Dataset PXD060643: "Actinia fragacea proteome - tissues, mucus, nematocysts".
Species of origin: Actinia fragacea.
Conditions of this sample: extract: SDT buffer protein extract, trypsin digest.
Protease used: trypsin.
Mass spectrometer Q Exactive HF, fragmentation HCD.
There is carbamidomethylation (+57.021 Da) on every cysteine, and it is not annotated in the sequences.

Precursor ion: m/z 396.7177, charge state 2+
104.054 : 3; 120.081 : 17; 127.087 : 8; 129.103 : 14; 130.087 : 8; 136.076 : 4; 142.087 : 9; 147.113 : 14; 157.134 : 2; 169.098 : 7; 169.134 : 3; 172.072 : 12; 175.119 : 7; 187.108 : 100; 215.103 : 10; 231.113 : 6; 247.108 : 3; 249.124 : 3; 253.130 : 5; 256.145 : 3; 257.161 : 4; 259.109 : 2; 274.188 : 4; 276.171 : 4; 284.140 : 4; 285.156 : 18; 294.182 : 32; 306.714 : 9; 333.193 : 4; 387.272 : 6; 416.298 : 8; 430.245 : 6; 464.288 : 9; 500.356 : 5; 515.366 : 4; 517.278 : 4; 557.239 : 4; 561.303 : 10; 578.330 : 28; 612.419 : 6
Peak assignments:
* 147.11 = y1+ +K
* 294.18 = y2+ +F
* 464.29 = y4+ +GI
* 578.33 = y5+ +N
* 215.10 = b2+ +DV
* 129.10 = y1-H2O+
* 130.09 = y1-NH3+
* 276.17 = y2-H2O+
* 561.30 = y5-NH3+
* 187.11 = a2+
* 172.07 = internal NG
* 285.16 = internal NGI
* 120.08 = immonium F
Top candidate: DVNGIFK (0.95)
Chemical formula: C36H57N9O11
Monoisotopic mass: 791.4178 Da
Error: +3.9 ppm
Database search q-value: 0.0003
Source protein: Mucin-5AC-like (LOC116293413, A0A6P8HLS4)
Observed mass: 791.421 Da
Order not shown by the fragments: D1-V2, G4-I5